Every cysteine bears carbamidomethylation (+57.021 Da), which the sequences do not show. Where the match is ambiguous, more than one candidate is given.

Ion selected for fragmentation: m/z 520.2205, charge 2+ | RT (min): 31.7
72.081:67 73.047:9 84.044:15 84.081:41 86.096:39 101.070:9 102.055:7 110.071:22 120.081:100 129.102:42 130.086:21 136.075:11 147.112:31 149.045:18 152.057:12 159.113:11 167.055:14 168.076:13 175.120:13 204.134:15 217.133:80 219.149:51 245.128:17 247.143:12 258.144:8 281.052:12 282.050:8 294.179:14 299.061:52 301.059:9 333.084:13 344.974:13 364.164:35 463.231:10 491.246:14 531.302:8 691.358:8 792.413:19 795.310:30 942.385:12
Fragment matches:
y1	147.112
y2	204.134
y3	364.164
y4	463.231
y7	795.310
y8	942.385
b2	245.128
y1-H2O	129.102
y1-NH3	130.086
a2	217.133
internal GCD	333.084
immonium V	72.081
immonium K-NH3	84.081
immonium F	120.081
First choice: PFGCDVCGK - 99%
Chemical formula: C43H66N12O14S2
Precursor error: +0.2 ppm
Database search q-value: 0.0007
Protein's organism: Homo sapiens
Observed mass: 1038.426 Da
Order not fixed by the main ion series: G3-D5

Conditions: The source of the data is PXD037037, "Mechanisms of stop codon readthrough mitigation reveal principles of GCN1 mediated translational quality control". Species in the dataset: Caenorhabditis elegans and Homo sapiens. The sample was digested using trypsin. The instrument in this experiment was Q Exactive HF; ions were fragmented by HCD.